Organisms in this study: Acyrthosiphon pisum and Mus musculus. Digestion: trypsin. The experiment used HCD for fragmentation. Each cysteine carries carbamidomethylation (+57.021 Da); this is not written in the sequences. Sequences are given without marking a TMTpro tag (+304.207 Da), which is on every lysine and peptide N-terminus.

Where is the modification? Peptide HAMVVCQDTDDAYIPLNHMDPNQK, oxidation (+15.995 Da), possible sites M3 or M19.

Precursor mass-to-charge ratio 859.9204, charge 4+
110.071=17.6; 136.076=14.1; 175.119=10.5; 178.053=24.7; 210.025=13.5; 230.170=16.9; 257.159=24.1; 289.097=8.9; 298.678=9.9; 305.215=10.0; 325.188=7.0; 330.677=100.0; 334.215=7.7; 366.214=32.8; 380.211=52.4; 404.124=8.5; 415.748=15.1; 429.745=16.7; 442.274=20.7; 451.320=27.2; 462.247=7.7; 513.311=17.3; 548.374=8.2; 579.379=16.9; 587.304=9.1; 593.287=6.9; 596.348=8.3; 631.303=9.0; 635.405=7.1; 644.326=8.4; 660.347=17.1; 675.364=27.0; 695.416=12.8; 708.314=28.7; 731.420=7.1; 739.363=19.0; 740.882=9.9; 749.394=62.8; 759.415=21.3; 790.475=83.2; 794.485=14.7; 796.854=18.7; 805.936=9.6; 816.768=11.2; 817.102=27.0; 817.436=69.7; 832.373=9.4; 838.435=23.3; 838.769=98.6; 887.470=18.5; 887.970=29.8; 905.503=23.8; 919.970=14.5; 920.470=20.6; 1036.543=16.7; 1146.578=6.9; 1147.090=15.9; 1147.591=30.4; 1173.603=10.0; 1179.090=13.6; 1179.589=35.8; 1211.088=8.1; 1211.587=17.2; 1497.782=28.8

The answer is M3, corresponding to HAM(ox)VVCQDTDDAYIPLNHMDPNQK. M3, not M19, is consistent with b3(2+) at 330.677, b4(2+) at 380.211 and y10(2+) at 749.394.

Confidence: firm, 99%
Peak identities: 330.68 b3(2+); 790.48 y4; 749.39 y10(2+); 380.21 b4(2+); 887.97 y12(2+) iso1; 1497.78 y10; 708.31 int. PLNHMD; 451.32 y1; 257.16 b2(2+); 905.50 y5; 759.42 b4; 442.27 b1; 796.85 b11(2+); 887.47 y12(2+); 110.07 H immonium; 513.31 b2; 660.35 b3; 579.38 y2; 1036.54 y6; 429.75 b5(2+); 794.49 b5-CH4SO; 136.08 Y immonium; 695.42 b4-CH4SO; 1173.60 y7; 305.22 intact tag; 740.88 y10-NH3(2+); 805.94 y11(2+); 832.37 b12(2+); 587.30 y7(2+); 631.30 b8(2+); 289.10 int. CQ; 404.12 int. CQD; 644.33 y8(2+); 596.35 b3-CH4SO; 462.25 int. PLNH; 731.42 a4; 325.19 int. PLN; 1146.58 b7; 593.29 int. PLNHM